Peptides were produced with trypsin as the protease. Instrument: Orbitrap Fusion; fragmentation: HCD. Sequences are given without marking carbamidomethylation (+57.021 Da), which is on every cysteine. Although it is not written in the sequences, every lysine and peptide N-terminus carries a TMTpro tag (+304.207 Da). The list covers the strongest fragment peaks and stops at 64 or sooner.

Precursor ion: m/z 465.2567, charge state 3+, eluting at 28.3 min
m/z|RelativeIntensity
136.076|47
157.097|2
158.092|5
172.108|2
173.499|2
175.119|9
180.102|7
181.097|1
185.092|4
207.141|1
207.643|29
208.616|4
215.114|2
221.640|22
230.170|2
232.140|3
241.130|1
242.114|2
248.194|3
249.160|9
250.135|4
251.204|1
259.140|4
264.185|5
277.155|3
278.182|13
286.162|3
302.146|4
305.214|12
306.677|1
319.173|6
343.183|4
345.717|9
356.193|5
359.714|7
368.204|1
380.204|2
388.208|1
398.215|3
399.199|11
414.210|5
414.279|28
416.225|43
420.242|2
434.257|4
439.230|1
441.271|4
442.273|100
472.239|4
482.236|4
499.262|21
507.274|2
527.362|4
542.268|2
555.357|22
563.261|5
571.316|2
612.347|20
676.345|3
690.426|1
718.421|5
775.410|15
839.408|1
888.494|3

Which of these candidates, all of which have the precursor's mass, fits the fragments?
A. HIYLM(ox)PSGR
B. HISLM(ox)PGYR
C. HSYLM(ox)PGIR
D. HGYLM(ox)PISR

Candidate A.

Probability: 0.99
Peaks accounted for: 136.08: Imm-Y; 157.10: int PS-CO; 158.09: y1-NH3; 175.12: y1; 185.09: int PS; 208.62: y4++; 215.11: y2-NH3; 221.64: b1++; 232.14: y2; 242.11: int PSG; 249.16: int IY-CO; 277.16: int IY; 278.18: b2++; 302.15: y3-NH3; 305.21: whole tag; 319.17: y3; 359.71: b3++; 398.22: y4-H2O; 399.20: y4-NH3; 414.28: a1; 416.23: y4; 442.27: b1; 499.26: y5-CH4SO; 527.36: a2; 555.36: b2; 563.26: y5; 612.35: y6-CH4SO; 676.35: y6; 690.43: a3; 718.42: b3; 775.41: y7-CH4SO; 839.41: y7; 888.49: y8-CH4SO